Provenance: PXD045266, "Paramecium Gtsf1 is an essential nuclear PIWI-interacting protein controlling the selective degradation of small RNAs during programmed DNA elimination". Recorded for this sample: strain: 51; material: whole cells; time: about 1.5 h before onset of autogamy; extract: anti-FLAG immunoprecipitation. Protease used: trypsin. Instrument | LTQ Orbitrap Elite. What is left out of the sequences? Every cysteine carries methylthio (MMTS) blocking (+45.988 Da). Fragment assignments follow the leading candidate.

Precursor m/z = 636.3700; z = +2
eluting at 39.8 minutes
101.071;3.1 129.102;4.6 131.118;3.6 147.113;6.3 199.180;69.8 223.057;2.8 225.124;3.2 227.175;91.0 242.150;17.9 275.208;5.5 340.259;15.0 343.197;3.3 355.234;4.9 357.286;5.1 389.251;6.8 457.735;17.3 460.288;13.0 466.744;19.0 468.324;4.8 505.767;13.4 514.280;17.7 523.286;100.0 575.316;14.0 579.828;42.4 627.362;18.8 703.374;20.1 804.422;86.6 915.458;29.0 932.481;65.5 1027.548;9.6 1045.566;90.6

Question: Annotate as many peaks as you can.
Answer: {"immonium Q": 101.071, "y_1-H2O": 129.102, "y_1": 147.113, "a_2": 199.180, "b_2": 227.175, "LQ internal": 242.150, "y_2": 275.208, "b_3": 340.259, "LQT internal": 343.197, "LLQ internal": 355.234, "y_3": 389.251, "y_8-H2O++": 457.735, "y_4": 460.288, "y_8++": 466.744, "y_9-H2O++": 514.280, "y_9++": 523.286, "y_5": 575.316, "y_10++": 579.828, "parent-H2O++": 627.362, "y_6": 703.374, "y_7": 804.422, "y_8-NH3": 915.458, "y_8": 932.481, "y_9-H2O": 1027.548, "y_9": 1045.566}

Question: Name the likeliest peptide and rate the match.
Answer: LLLQTQDANKK
Estimated confidence: very high
Close rivals: none close

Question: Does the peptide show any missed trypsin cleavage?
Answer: The enzyme failed to cut after K10, giving a count of 1.

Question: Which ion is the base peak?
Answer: The peak at m/z 523.286 comes from y_9++, that is, the last 9 residues (LQTQDANKK), charge 2+.

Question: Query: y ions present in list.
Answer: y1, y2, y3, y4, y5, y6, y7, y8, y9 and y10.